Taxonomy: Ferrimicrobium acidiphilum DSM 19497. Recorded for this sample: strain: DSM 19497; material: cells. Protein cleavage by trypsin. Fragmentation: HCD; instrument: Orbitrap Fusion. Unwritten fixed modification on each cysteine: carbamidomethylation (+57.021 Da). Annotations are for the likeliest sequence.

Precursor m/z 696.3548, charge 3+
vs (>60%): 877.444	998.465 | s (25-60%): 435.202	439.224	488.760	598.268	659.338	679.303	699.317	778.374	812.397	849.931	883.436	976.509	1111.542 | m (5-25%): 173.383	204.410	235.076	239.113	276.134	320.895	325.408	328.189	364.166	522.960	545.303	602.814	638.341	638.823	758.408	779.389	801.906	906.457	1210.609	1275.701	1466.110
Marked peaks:
- 364.166: y3
- 435.202: y4
- 598.268: y5
- 699.317: y6
- 812.397: y7
- 883.436: y8
- 998.465: y9
- 1111.542: y10
- 1210.609: y11
- 239.113: b2
- 679.303: b6
- 778.374: b7
- 877.444: b8
- 439.224: b8^2+
- 976.509: b9
- 488.760: b9^2+
- 545.303: b10^2+
- 602.814: b11^2+
- 638.341: b12^2+
- 328.189: internal VLD
Possible identities:
* THPEDVVVVLDALTYAGCK (99%)
Theoretical neutral mass: 2086.0405 Da
Precursor mass error: +1.0 ppm
Cleavages seen: 12 of 18
From protein: dTDP-glucose 4,6-dehydratase (rffG1, A0A0D8FY04)
Position in protein: 23-41
Organism: Ferrimicrobium acidiphilum
Observed mass: 2086.043 Da